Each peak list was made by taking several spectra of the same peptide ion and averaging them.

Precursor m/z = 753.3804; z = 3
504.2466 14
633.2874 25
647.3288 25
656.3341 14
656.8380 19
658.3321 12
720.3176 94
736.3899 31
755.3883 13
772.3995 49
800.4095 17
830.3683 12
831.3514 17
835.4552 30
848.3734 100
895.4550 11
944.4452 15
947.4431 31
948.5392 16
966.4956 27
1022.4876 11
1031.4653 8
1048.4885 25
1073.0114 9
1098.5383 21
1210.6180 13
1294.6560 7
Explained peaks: y(4)+ = 504.2466, y(5)+ = 633.2874, y(6)+ = 720.3176, y(7)+ = 848.3734, y(8)+ = 947.4431, y(9)+ = 1048.4885, y(18)++ = 1022.4876, y(19)++ = 1073.0114, b(8)+ = 895.4550, b(9)+ = 966.4956, b(11)+ = 1210.6180, b(12)++ = 656.3341, y(7)-H2O+ = 830.3683, y(7)-NH3+ = 831.3514, y(9)-NH3+ = 1031.4653, b(12)-H2O++ = 647.3288, b(12)++ isotope = 656.8380
Match: ITALMDHLAMITVQSENQSR [99%]
Modified residues: none
Chemical formula: C94H160N28O32S2
Share of listed intensity explained: 68%
Order not fixed by the main ion series: A3-L8, M10-I11, N17-R20

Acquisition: The sample was prepared from Zea mays. Precursor fragmentation: CID.